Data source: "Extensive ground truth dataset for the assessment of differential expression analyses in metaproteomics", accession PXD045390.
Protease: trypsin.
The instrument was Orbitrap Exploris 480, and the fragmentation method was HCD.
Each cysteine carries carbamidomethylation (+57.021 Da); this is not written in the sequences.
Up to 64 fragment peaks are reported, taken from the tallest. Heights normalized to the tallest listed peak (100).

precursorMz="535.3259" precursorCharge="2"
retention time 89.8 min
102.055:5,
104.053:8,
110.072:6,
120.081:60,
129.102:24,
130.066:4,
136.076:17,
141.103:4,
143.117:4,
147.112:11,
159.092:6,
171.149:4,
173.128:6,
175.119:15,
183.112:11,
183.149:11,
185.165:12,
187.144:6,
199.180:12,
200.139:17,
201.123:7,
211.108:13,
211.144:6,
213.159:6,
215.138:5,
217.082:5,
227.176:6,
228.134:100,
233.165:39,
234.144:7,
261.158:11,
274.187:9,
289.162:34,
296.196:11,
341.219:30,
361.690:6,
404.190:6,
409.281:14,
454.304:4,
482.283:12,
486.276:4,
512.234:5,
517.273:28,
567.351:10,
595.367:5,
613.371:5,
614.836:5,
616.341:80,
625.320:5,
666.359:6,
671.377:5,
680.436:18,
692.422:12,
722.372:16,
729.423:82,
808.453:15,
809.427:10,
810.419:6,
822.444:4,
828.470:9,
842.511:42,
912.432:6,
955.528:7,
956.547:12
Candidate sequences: {"LNIIVLDNR": "90%"}
Chemical formula: C47H84N14O14
Intensity explained: 51%
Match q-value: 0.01
Neutral mass: 1068.637 Da
Order not fixed by the main ion series: none
Ion assignments: 175.119 is y1; 289.162 is y2; 404.190 is y3; 517.273 is y4; 616.341 is y5; 729.423 is y6; 842.511 is y7; 956.547 is y8; 228.134 is b2; 341.219 is b3; 454.304 is b4; 211.108 is b2-NH3; 200.139 is a2; 185.165 is int(IV-CO); 199.180 is int(II-CO); 213.159 is int(IV); 227.176 is int(II)
Likely interfering peptide: KPLEVIISPLYDSK (3+), giving 147.112 is y1; 234.144 is y2; 512.234 is y4; 567.351 is b5; 625.320 is y5; 680.436 is b6; 722.372 is y6